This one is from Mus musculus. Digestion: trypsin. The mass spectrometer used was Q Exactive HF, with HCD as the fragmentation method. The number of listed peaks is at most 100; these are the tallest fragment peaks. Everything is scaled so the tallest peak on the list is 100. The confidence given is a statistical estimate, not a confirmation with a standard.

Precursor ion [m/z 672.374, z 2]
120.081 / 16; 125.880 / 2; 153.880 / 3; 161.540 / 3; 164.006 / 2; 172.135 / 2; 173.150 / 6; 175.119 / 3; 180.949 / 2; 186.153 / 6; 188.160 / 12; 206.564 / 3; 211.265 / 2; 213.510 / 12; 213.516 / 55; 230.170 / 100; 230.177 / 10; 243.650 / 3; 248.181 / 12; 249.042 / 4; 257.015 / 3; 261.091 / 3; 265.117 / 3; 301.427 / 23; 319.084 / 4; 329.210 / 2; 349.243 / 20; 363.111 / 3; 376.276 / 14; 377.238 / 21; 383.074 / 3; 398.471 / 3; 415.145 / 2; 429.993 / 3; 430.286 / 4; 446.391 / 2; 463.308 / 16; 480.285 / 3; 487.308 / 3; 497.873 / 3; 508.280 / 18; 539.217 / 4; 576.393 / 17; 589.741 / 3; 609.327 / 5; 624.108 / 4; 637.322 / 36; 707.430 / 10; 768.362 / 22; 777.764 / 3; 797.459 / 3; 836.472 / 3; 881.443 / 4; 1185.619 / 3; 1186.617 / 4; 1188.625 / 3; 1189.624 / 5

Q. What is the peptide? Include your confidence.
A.
- (tmt)-FMEMLSK(tmt): 90%

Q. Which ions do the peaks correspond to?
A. cleaved tag (230.170); b3 (637.322); b4 (768.362); b1 (377.238); a1 (349.243); b2 (508.280); y3 (576.393); y2 (463.308); immonium F (120.081); y1 (376.276); y4 (707.430); a3 (609.327); b5 (881.443); y5 (836.472); a2 (480.285)

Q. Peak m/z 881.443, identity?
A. At m/z 881.443 the ion is b5, which denotes the first 5 residues (FMEML), charge 1+.

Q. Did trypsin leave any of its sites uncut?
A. Missed sites: 0.

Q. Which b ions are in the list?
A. b1, b2, b3, b4 and b5.

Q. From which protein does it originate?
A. AP-1 complex subunit beta-1 (Ap1b1, O35643), residues 266 to 272.